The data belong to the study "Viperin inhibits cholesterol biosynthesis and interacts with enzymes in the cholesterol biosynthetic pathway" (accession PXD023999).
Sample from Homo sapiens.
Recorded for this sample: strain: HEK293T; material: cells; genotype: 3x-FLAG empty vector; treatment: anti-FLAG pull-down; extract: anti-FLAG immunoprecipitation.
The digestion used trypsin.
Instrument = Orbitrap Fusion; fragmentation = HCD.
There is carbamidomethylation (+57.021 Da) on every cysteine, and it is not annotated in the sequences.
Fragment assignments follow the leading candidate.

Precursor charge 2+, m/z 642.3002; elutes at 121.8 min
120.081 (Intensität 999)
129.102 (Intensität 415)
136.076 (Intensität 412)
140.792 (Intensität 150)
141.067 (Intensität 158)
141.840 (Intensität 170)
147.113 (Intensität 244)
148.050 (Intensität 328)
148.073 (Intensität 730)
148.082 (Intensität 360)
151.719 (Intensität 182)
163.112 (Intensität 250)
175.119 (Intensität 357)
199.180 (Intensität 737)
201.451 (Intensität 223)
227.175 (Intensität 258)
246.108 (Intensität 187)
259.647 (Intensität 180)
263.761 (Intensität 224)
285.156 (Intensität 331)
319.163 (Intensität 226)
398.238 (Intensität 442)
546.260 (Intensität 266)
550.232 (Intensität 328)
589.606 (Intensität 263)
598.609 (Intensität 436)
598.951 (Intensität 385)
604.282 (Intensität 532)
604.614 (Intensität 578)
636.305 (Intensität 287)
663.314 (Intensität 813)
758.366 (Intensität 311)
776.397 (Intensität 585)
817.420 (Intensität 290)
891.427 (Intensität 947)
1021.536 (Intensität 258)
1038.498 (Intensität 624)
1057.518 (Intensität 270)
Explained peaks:
175.119 → y1 +R
550.232 → y4 +EMD
663.314 → y5 +L
776.397 → y6 +L
891.427 → y7 +D
1038.498 → y8 +F
246.108 → b3 +SGT
120.081 → F immonium
First choice: SGTFDLLEMDR [confident]
PTMs: none
Molecular formula: C54H86N14O20S
Theoretical neutral mass: 1282.5864 Da
Cleavages seen: 6 of 10
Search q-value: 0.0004
Protein match: 4'-phosphopantetheine phosphatase (PANK4, Q9NVE7)
Stretches of unproven order: S1-T3, E8-D10